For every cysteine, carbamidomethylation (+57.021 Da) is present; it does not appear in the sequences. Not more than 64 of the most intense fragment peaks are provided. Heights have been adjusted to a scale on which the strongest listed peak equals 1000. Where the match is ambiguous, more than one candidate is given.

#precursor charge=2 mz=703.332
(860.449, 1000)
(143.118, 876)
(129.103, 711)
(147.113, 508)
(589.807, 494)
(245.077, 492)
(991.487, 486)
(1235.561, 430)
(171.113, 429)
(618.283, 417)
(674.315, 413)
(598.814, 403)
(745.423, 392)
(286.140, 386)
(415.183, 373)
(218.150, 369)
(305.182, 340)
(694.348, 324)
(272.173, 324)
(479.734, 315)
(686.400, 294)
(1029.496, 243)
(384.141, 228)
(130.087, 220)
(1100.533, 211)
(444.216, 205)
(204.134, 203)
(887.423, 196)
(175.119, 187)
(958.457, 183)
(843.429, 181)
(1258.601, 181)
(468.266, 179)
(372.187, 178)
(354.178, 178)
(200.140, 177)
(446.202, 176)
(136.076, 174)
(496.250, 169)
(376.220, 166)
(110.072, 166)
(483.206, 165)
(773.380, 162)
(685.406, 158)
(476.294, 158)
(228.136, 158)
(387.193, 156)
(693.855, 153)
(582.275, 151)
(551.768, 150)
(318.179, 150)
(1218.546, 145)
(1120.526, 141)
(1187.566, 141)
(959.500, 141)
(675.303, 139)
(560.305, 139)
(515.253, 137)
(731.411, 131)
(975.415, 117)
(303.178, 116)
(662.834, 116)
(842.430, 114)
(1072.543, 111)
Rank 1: AVDEMN(+0.98)GKELNGK (0.99)
Modifications: deamidation on N6
Molecular formula: C57H96N16O23S
Explained intensity: 50%
Bonds covered: 10 of 12
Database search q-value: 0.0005
Neutral mass: 1404.649 Da
Order not shown by the fragments: A1-V2, G7-K8
Fragment annotation: [(147.11, "y1 +K"), (204.13, "y2 +G"), (318.18, "y3 +N"), (560.31, "y5 +EL"), (745.42, "y7 +GK"), (860.45, "y8 +N(+0.98)"), (991.49, "y9 +M"), (496.25, "y9(2+)"), (1120.53, "y10 +E"), (1235.56, "y11 +D"), (618.28, "y11(2+)"), (171.11, "b2 +AV"), (286.14, "b3 +D"), (415.18, "b4 +E"), (975.42, "b9"), (129.10, "y1-H2O"), (130.09, "y1-NH3"), (842.43, "y8-H2O"), (843.43, "y8-NH3"), (551.77, "y10-H2O(2+)"), (143.12, "a2"), (200.14, "LN-CO internal"), (228.14, "LN internal"), (245.08, "DE internal")]

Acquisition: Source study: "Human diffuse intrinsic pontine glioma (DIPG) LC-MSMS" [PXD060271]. The biological material was derived from Homo sapiens. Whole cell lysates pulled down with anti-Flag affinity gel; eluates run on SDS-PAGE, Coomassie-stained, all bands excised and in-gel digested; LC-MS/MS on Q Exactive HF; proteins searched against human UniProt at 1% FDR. Enzyme: trypsin. Run on Q Exactive HF, fragmented with HCD.